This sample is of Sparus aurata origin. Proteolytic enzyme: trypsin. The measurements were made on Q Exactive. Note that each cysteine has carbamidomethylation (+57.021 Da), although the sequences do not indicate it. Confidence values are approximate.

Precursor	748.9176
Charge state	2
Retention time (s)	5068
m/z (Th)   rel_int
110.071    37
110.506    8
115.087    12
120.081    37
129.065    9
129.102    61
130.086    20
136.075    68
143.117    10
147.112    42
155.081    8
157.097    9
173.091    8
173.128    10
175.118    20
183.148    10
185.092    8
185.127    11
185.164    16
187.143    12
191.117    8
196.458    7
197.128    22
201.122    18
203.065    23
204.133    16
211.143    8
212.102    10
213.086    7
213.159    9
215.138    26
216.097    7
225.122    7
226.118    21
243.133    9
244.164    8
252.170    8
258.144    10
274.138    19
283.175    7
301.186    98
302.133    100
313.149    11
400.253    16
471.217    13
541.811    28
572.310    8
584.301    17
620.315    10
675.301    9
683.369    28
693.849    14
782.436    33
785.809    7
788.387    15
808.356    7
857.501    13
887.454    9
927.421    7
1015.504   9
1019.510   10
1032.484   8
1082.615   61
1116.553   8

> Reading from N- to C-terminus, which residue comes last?
Lysine, i.e. K.

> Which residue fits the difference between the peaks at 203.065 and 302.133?
A residue mass of 99.068, that of valine (V), matches the observed gap of 99.068.

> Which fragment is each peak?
{"y1": 147.112, "y2": 204.133, "y3": 301.186, "y4": 400.253, "y9": 857.501, "y11": 1082.615, "y11(2+)": 541.811, "b2": 203.065, "b3": 302.133, "y1-18": 129.102, "y1-17": 130.086, "y3-18": 283.175, "a3": 274.138, "PQS internal": 313.149, "PQSSA internal": 471.217, "PQSSAL internal": 584.301}

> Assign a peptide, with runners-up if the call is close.
SDVLPQSSALVVPGK
Conf.: confident
Lower-ranked matches: none

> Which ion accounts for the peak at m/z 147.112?
m/z 147.112 is identified as y1, representing the last residue (K), charge 1+.

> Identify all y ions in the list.
y1, y2, y3, y4, y9 and y11.

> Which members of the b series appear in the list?
b2 and b3.